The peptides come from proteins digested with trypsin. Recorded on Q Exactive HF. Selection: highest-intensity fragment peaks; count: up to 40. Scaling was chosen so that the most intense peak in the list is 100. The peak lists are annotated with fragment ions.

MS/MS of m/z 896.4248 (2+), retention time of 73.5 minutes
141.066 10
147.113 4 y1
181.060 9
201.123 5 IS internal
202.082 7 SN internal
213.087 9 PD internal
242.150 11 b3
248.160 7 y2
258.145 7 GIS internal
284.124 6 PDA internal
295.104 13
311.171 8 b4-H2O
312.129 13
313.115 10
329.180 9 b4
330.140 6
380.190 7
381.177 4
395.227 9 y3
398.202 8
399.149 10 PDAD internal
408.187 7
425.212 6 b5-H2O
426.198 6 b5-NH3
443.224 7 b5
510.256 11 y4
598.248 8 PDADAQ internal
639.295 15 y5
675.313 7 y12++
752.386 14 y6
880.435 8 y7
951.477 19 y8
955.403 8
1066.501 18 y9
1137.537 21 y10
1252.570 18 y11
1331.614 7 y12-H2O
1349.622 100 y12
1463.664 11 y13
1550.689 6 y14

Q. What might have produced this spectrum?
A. AGISNPDADAQIEDFTK
Certainty: 99%

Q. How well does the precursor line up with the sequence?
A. The expected m/z is 896.4234, making the error +1.5 ppm.

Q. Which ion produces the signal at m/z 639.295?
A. For m/z 639.295, the assignment is y5: the last 5 residues (EDFTK), charge 1+.